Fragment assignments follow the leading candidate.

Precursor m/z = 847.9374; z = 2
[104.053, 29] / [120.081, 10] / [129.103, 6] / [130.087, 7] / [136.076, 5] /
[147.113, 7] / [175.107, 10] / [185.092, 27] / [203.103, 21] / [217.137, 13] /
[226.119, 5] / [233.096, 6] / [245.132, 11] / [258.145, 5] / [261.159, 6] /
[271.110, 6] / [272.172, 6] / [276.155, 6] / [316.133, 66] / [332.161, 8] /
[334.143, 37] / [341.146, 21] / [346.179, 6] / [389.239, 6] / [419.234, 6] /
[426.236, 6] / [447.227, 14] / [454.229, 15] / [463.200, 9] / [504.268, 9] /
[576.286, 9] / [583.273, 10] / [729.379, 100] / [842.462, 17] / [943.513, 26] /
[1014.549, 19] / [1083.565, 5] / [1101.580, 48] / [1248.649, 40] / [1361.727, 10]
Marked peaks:
  147.113 y1 +K
  276.155 y2 +E
  389.239 y3 +I
  504.268 y4 +D
  729.379 y6 +PQ
  842.462 y7 +L
  943.513 y8 +T
  1014.549 y9 +A
  1101.580 y10 +S
  1248.649 y11 +F
  1361.727 y12 +L
  203.103 b2 +TT
  334.143 b3 +M
  447.227 b4 +L
  129.103 y1-H2O
  130.087 y1-NH3
  258.145 y2-H2O
  1083.565 y10-H2O
  185.092 b2-H2O
  316.133 b3-H2O
  576.286 b5-H2O
  175.107 a2
  419.234 a4
  217.137 ML-CO internal
  226.119 PQ internal
  233.096 TM internal
  245.132 ML internal
  261.159 LF internal
  341.146 PQD internal
  346.179 TML internal
  454.229 LPQD internal
  583.273 PQDIE internal
  104.053 imm. M
  120.081 imm. F
Suggested sequence: TTMLFSATLPQDIEK
Assignment confidence: high
Theoretical neutral mass: 1693.8597 Da | Error: +0.3 ppm | Bonds covered: 12 of 14 | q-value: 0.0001 | Protein's organism: Bacillus subtilis | Measured neutral mass: 1693.860 Da | Residues whose order the peaks leave open: P10-Q11

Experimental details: The biological material was derived from Bacillus subtilis subsp. subtilis str. 168. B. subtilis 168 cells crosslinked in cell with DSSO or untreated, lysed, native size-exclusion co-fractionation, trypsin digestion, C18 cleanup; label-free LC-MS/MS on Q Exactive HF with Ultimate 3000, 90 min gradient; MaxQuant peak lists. Sample details: strain: 168. The peptides come from proteins digested with trypsin.